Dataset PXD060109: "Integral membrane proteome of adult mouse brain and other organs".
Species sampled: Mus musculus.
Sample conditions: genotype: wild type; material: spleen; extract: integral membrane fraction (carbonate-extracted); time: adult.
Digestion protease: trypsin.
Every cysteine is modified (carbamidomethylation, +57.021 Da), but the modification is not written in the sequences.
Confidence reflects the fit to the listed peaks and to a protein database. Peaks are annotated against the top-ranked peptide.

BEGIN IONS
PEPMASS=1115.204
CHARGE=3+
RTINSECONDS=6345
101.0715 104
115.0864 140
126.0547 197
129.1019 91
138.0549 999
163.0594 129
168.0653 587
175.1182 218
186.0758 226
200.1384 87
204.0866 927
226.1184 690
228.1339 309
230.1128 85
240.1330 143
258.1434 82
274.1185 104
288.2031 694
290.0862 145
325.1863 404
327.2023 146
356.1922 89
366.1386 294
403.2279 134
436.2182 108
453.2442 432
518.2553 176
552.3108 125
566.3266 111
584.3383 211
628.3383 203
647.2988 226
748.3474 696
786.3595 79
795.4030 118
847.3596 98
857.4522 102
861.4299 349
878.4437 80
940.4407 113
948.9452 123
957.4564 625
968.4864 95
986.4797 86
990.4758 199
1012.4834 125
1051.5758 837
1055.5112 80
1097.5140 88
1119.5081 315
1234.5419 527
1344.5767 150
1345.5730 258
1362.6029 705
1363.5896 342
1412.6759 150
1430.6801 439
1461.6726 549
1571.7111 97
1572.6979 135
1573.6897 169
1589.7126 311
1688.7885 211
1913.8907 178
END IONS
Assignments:
- y_1, 175.1182
- y_2, 288.2031
- y_3, 403.2279
- y_4, 518.2553
- y_5, 647.2988
- y_6, 748.3474
- y_7, 861.4299
- y_8, 990.4758
- y_9, 1119.5081
- y_10, 1234.5419
- y_11, 1362.6029
- y_12, 1461.6726
- y_13, 1589.7126
- y_14, 1688.7885
- y_16, 1913.8907
- y_16 2+, 957.4564
- b_2, 258.1434
- b_5, 584.3383
- b_7, 857.4522
- b_8, 986.4797
- b_12, 1430.6801
- b_18 2+, 1055.5112
- y_11-H2O, 1344.5767
- y_11-NH3, 1345.5730
- y_13-H2O, 1571.7111
- y_13-NH3, 1572.6979
- y_13-H2O 2+, 786.3595
- y_16-NH3 2+, 948.9452
- y_17-H2O 2+, 1012.4834
- b_2-H2O, 240.1330
- b_5-H2O, 566.3266
- b_8-H2O, 968.4864
- b_12-H2O, 1412.6759
- int. NL-CO, 200.1384
- int. QP, 226.1184
- int. NL, 228.1339
- int. QT, 230.1128
- int. SW, 274.1185
- int. PQV, 325.1863
- int. NLV, 327.2023
- int. QVQ, 356.1922
- int. QPQV, 453.2442
- int. PQVQV, 552.3108
- imm. Q, 101.0715
- y_13-NH3 13C, 1573.6897
ID: EKNLVSWESQTQPQVQVQDEEITEDDLR - 0.98
Molecular formula: C141H223N39O55 | Calculated monoisotopic mass: 3342.5852 Da | Backbone bonds with an ion: 19 of 27 | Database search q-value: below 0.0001 | Protein: Syntaxin-7 (Stx7, O70439) | Organism: Mus musculus | Measured neutral mass: 3342.590 Da